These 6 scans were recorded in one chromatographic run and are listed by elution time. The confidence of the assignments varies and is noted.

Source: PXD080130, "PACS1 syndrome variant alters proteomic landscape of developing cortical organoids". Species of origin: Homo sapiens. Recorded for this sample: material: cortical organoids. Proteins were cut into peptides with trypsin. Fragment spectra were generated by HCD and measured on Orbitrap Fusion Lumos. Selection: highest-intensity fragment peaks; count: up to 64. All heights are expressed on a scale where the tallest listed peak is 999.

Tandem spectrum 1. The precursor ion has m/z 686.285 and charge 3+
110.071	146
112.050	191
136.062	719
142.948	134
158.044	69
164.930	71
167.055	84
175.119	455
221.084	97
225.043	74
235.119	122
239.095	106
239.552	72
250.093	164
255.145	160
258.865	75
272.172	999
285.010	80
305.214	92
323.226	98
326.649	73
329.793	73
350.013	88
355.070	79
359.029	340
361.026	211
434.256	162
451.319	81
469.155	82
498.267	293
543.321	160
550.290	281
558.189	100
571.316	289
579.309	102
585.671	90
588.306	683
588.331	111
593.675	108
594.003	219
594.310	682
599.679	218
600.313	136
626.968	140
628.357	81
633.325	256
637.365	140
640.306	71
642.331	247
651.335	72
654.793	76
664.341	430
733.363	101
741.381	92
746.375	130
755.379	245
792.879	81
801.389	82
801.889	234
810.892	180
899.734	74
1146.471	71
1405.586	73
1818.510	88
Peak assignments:
y1+	175.119
y2+	272.172
y4+	498.267
b1+	434.256
b2+	571.316
y2-NH3+	255.145
y6-H3PO4+	664.341
a2+	543.321
imm(H)	110.071
tag ion	305.214
ID: [+304.2071]-EHPHS[+79.9663]RS[+79.9663]PS[+79.9663]PEPR
Confidence in the match: 95%
Formula: C71[13C]7H125N24[15N]2O33P3
Backbone bonds with an ion: 5 of 12

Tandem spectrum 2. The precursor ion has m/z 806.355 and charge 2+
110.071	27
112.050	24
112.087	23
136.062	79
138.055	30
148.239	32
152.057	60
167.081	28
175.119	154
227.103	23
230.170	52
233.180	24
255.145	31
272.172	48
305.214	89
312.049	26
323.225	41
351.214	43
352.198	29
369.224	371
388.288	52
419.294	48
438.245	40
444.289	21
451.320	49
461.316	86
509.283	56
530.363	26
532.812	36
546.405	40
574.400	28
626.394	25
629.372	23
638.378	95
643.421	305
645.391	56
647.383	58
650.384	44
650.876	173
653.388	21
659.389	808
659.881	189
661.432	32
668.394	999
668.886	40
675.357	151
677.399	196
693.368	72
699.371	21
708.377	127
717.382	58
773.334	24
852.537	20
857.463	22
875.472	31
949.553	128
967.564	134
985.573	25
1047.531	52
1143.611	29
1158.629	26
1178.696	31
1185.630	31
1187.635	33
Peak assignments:
y1+	175.119
y2+	272.172
y3+	369.224
b1+	461.316
b2+	574.400
y2-NH3+	255.145
y3-H2O+	351.214
y3-NH3+	352.198
y4-H3PO4+	438.245
y5-H3PO4+	509.283
y7-H3PO4+	773.334
b3-H3PO4+	643.421
a2+	546.405
imm(R-NH3)	112.087
tag ion	305.214
ID: [+304.2071]-RLS[+79.9663]PS[+79.9663]AS[+79.9663]PPR
Confidence in the match: 98%
Formula: C53[13C]7H106N17[15N]2O26P3
Backbone bonds with an ion: 5 of 9

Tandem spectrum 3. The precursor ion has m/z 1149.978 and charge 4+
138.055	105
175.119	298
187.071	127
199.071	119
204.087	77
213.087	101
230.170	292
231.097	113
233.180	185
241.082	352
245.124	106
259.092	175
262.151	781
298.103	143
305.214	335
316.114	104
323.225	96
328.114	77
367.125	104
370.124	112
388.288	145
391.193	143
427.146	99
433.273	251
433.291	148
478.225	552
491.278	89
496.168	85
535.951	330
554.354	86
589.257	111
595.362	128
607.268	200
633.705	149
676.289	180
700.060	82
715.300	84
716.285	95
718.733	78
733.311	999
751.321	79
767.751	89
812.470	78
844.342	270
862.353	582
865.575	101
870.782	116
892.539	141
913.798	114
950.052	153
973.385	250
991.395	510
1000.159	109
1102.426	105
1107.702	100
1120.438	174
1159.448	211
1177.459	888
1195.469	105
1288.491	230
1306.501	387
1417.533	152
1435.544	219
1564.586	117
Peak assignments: no assignments
ID: no confident match

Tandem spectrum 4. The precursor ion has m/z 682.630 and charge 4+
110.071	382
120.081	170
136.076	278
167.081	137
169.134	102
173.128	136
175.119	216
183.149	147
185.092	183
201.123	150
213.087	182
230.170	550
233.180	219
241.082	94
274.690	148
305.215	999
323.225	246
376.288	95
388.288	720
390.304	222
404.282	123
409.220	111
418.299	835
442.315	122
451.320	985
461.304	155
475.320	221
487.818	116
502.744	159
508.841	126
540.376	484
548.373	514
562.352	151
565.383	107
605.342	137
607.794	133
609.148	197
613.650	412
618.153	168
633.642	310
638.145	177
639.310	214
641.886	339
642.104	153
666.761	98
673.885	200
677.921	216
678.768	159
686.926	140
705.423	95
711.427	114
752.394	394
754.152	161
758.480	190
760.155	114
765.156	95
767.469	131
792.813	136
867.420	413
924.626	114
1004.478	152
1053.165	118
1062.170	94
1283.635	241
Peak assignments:
y1+	451.320
y2++	442.315
y4++	540.376
b1+	418.299
b4-H3PO4++	508.841
b5-H3PO4++	565.383
a1+	390.304
tag ion	305.215
ID: [+304.2071]-LPK[+304.2071]S[+79.9663]LSS[+79.9663]S[+79.9663]PVK[+304.2071]K[+304.2071]
Confidence in the match: 45%
Could also be: [+304.2071]-LPK[+304.2071]S[+79.9663]LS[+79.9663]SS[+79.9663]PVK[+304.2071]K[+304.2071] - 40%; [+304.2071]-LPK[+304.2071]S[+79.9663]LS[+79.9663]S[+79.9663]SPVK[+304.2071]K[+304.2071] - 15%
The doubt is over which residue is modified.

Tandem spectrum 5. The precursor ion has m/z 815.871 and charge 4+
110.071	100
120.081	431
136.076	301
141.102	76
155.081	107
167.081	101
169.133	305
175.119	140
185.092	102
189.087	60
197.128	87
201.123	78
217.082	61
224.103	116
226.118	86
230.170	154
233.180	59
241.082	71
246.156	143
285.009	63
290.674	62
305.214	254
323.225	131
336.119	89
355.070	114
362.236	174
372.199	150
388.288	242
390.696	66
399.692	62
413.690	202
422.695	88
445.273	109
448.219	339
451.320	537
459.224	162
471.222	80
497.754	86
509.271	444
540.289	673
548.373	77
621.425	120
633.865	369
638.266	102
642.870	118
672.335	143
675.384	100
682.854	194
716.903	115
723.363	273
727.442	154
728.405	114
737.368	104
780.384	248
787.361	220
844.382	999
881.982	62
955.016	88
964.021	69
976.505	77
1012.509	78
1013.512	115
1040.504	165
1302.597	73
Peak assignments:
y1+	175.119
y2+	246.156
y6+	638.266
b1+	362.236
b2+	509.271
b3+	672.335
b4+	787.361
b5+	844.382
b7+	1040.504
b9+	1302.597
y4-H3PO4+	372.199
y6-H3PO4+	540.289
y11-H3PO4++	682.854
b2-CH4SO+	445.273
b4-CH4SO+	723.363
b5-CH4SO+	780.384
b7-CH4SO+	976.505
a7+	1012.509
int. GP	155.081
int. PV-CO	169.133
int. PV	197.128
int. PAG	226.118
int. YDG	336.119
int. PVFD	459.224
imm(F)	120.081
imm(Y)	136.076
tag ion	305.214
ID: [+304.2071]-GM[+15.9949]YDGPVFDLTTT[+79.9663]PK[+304.2071]GGT[+79.9663]PAGS[+79.9663]AR
Confidence in the match: 65%
Could also be: [+304.2071]-GM[+15.9949]YDGPVFDLTT[+79.9663]TPK[+304.2071]GGT[+79.9663]PAGS[+79.9663]AR - 10%; [+304.2071]-GM[+15.9949]YDGPVFDLT[+79.9663]TTPK[+304.2071]GGT[+79.9663]PAGS[+79.9663]AR - 10%; [+304.2071]-GM[+15.9949]YDGPVFDLTT[+79.9663]T[+79.9663]PK[+304.2071]GGTPAGS[+79.9663]AR - 5%
The doubt is over which residue is modified.

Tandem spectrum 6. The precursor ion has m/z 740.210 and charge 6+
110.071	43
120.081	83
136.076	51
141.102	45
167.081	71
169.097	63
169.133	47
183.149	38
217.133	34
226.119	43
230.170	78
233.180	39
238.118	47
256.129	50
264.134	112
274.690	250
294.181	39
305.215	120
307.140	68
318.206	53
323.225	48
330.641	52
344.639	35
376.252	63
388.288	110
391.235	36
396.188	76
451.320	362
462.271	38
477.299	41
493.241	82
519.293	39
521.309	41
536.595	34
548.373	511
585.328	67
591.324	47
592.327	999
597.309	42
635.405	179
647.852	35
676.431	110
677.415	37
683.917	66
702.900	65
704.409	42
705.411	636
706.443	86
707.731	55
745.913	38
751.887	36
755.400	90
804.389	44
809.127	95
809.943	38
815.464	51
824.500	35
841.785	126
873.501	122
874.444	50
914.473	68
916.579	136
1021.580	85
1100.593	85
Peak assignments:
y1+	451.320
y2+	548.373
y2++	274.690
y3+	635.405
y3++	318.206
y4+	706.443
y6+	916.579
y11++	751.887
y17+++	874.444
b1+	376.252
b2+	477.299
b3+	592.327
b4+	705.411
b6+	873.501
y11-H3PO4++	702.900
b9-H3PO4+	1100.593
a4+	677.415
int. PA-CO	141.102
int. PA	169.097
int. PAS-H2O	238.118
int. PAS	256.129
int. PPV	294.181
int. PPPV	391.235
int. PPPVA	462.271
int. PPPVAG	519.293
int. PPVAGV	521.309
int. PFFK[+304.2071]	824.500
imm(H)	110.071
imm(F)	120.081
tag ion	305.215
ID: [+304.2071]-ATDIPASAS[+79.9663]PPPVAGVPFFK[+304.2071]QS[+79.9663]PGHQS[+79.9663]PLASPK[+304.2071]
Confidence in the match: 75%
Could also be: [+304.2071]-ATDIPAS[+79.9663]ASPPPVAGVPFFK[+304.2071]QS[+79.9663]PGHQS[+79.9663]PLASPK[+304.2071] - 15%
The doubt is over which residue is modified.